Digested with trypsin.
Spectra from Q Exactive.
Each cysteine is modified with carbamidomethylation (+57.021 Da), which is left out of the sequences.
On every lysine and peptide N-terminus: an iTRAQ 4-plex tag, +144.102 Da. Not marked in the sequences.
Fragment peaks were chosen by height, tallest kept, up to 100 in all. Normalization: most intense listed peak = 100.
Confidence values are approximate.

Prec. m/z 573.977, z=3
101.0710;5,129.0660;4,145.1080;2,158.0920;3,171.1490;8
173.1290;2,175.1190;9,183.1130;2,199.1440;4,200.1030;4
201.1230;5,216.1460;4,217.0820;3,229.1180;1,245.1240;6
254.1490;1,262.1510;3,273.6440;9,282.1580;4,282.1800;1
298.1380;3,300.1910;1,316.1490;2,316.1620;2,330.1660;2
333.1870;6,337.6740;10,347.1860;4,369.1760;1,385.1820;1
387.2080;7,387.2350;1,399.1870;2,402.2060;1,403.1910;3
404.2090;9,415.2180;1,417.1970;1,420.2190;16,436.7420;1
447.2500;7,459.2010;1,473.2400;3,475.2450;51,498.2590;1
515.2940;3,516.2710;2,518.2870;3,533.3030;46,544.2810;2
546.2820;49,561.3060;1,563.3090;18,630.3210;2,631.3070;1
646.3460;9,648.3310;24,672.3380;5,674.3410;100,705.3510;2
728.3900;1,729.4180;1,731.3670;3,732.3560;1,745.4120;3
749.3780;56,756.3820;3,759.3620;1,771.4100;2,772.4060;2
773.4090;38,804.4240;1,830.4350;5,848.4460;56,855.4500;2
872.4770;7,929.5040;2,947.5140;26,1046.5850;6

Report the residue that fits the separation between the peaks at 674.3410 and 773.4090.
The two peaks differ by 99.0680; this matches valine (V), residue mass 99.0684.

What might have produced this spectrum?
AMGAAQVVVTDLSASR
How sure: near certain, 99%

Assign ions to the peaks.
immonium Q = 101.0710 | internal GA = 129.0660 | whole tag = 145.1080 | y1-NH3 = 158.0920 | internal VV-CO = 171.1490 | internal VT-CO = 173.1290 | y1 = 175.1190 | internal VT-H2O = 183.1130 | internal VV = 199.1440 | internal AQ = 200.1030 | internal VT = 201.1230 | b1 = 216.1460 | internal TD = 217.0820 | internal DL = 229.1180 | y2-NH3 = 245.1240 | y2 = 262.1510 | internal VVT-H2O = 282.1800 | internal VTD-H2O = 298.1380 | internal VVT = 300.1910 | internal VTD = 316.1490 | y3-NH3 = 316.1620 | internal TDL = 330.1660 | y3 = 333.1870 | b2 = 347.1860 | y4-H2O = 402.2060 | y4-NH3 = 403.1910 | b3 = 404.2090 | internal VVTD = 415.2180 | internal TDLS = 417.1970 | y4 = 420.2190 | a4 = 447.2500 | b4 = 475.2450 | y5-H2O = 515.2940 | a5 = 518.2870 | y5 = 533.3030 | b5 = 546.2820 | y6-H2O = 630.3210 | y6-NH3 = 631.3070 | a6 = 646.3460 | y6 = 648.3310 | b6 = 674.3410 | y7-H2O = 731.3670 | y7-NH3 = 732.3560 | a7 = 745.4120 | y7 = 749.3780 | b7-NH3 = 756.3820 | b7 = 773.4090 | y8-H2O = 830.4350 | y8 = 848.4460 | b8-NH3 = 855.4500 | b8 = 872.4770 | y9-H2O = 929.5040 | y9 = 947.5140 | y10 = 1046.5850

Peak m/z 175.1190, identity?
m/z 175.1190 is due to y1, that is, the last residue (R), charge 1+.

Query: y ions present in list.
y1, y2, y3, y4, y5, y6, y7, y8, y9 and y10.

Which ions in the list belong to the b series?
b1, b2, b3, b4, b5, b6, b7 and b8.